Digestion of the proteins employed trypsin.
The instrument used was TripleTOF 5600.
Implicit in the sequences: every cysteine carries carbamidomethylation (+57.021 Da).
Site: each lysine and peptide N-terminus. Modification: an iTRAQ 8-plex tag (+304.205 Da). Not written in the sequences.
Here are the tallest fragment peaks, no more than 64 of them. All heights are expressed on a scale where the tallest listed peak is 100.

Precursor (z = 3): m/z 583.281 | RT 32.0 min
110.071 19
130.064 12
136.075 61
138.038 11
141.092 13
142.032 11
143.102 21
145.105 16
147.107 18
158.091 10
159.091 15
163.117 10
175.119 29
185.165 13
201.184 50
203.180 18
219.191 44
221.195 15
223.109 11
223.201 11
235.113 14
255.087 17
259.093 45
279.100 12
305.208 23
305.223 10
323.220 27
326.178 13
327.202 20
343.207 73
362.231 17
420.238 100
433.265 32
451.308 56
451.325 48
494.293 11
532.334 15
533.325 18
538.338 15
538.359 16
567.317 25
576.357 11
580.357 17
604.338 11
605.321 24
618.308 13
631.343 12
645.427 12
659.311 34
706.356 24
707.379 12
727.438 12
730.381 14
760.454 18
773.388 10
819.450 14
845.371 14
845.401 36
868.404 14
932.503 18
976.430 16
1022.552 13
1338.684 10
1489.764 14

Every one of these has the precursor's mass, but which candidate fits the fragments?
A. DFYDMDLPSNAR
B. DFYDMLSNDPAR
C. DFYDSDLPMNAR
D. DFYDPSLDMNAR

Candidate B. A count of matched b and y ions gives 6 for A, 8 for B, 5 for C and 5 for D.

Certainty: 99%
Peak annotations: 136.075 = imm. Y | 158.091 = y1-17 | 175.119 = y1 | 326.178 = y3-17 | 343.207 = y3 | 420.238 = b1 | 567.317 = b2 | 659.311 = y6 | 730.381 = b3 | 845.401 = b4 | 976.430 = b5